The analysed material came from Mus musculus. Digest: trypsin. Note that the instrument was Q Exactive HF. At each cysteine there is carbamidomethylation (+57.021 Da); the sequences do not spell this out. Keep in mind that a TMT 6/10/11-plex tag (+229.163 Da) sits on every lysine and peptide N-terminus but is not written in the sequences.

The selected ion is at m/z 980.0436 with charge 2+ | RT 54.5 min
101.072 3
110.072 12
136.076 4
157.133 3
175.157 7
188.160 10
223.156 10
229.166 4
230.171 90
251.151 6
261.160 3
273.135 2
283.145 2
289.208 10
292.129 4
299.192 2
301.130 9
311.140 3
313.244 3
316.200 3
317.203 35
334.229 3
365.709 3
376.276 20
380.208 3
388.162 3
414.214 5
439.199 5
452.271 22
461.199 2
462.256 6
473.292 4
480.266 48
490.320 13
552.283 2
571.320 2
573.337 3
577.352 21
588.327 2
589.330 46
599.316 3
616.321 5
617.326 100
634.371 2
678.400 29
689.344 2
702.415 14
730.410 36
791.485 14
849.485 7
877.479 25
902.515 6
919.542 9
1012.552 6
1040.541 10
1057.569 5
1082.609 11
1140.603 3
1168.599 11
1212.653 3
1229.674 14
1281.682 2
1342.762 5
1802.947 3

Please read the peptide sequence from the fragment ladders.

The precursor ion at m/z 980.0436 carries charge 2+, so its neutral mass is 1958.073 Da.

y ions in order from the C-terminus, measured from water plus a proton (19.018):
y1 376.276: +357.258 = K(+229.16)
y2 490.320: +114.044 = N
y3 577.352: +87.032 = S
y4 678.400: +101.048 = T
y5 791.485: +113.085 = L/I
y6 919.542: +128.057 = Q
y7 1082.609: +163.067 = Y
y8 1229.674: +147.065 = F
y9 1342.762: +113.088 = L/I
Final y -> MH+: 616.32 = a gap, not read here

Beginning at a proton (1.007), read the b ions from the N-terminus:
b1 317.203: +316.196 = S with the terminal +229.16
b2 480.266: +163.063 = Y
b3 617.326: +137.060 = H
b4 730.410: +113.084 = L/I
b5 877.479: +147.069 = F
b6 1040.541: +163.062 = Y
b7 1168.599: +128.058 = Q
b8 1281.682: +113.083 = L/I

For the matched peptide, SYHIFYQITSNK, the calculated mass is 1958.067 Da. These steps cannot tell L from I.

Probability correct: 0.99
Assigned peaks: Q immonium = 101.072, H immonium = 110.072, Y immonium = 136.076, HI-CO internal = 223.156, tag ion = 230.171, HI internal = 251.151, IF internal = 261.160, YH-CO internal = 273.135, FY-CO internal = 283.145, a1 = 289.208, YQ internal = 292.129, YH internal = 301.130, FY internal = 311.140, b1 = 317.203, y1 = 376.276, YHI internal = 414.214, FYQ internal = 439.199, a2 = 452.271, b2-H2O = 462.256, y2-NH3 = 473.292, b2 = 480.266, y2 = 490.320, IFYQ internal = 552.283, y3 = 577.352, a3 = 589.330, b3-H2O = 599.316, b3 = 617.326, y4 = 678.400, a4 = 702.415, b4 = 730.410, y5 = 791.485, a5 = 849.485, b5 = 877.479, y6-NH3 = 902.515, y6 = 919.542, a6 = 1012.552, b6 = 1040.541, y7 = 1082.609, a7 = 1140.603, b7 = 1168.599, y8-NH3 = 1212.653, y8 = 1229.674, b8 = 1281.682, y9 = 1342.762